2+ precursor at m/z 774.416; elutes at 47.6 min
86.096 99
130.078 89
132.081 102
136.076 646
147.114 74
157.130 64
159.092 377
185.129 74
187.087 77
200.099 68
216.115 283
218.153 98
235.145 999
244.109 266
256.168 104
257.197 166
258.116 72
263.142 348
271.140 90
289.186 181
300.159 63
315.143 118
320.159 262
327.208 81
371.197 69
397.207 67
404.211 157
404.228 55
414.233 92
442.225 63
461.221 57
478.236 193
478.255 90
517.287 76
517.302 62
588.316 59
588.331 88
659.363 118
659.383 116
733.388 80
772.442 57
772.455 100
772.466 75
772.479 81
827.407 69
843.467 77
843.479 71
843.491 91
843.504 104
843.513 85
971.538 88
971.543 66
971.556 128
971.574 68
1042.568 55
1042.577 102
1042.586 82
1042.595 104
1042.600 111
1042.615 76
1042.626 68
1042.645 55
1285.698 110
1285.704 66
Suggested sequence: YVGWAQALAALDAAK
Match confidence: near certain
Not ruled out: none close
Modifications: none | Chemical formula: C72H110N18O20 | Share of listed intensity explained: 55% | Bond coverage: 13 of 14 | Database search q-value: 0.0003 | Measured neutral mass: 1546.817 Da | Residues the ladder does not order: Y1-V2
Peak assignments: 147.114 (y1), 218.153 (y2), 289.186 (y3), 404.211 (y4), 517.302 (y5), 588.331 (y6), 659.363 (y7), 772.455 (y8), 843.491 (y9), 971.556 (y10), 1042.586 (y11), 1285.698 (y13), 263.142 (b2), 320.159 (b3), 235.145 (a2), 185.129 (internal-AL), 244.109 (internal-GW), 271.140 (internal-AQA), 315.143 (internal-GWA), 86.096 (immonium L/I), 136.076 (immonium Y), 159.092 (immonium W)

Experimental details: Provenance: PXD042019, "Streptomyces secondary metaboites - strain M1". Taxonomy: Streptomyces globisporus. Mycelium sonicated in ammonium bicarbonate, TCA/acetone precipitation, reduction, alkylation, trypsin/Lys-C digestion; microflow C18 LC (90 min gradient) on TripleTOF 5600, positive ESI, data-dependent acquisition. Sample conditions: strain: M1 (rhizosphere isolate); material: mycelium (intracellular proteins); time: 3 days; extract: tryptic/Lys-C peptides of TCA-precipitated protein. Enzyme: trypsin. Acquired on TripleTOF 5600.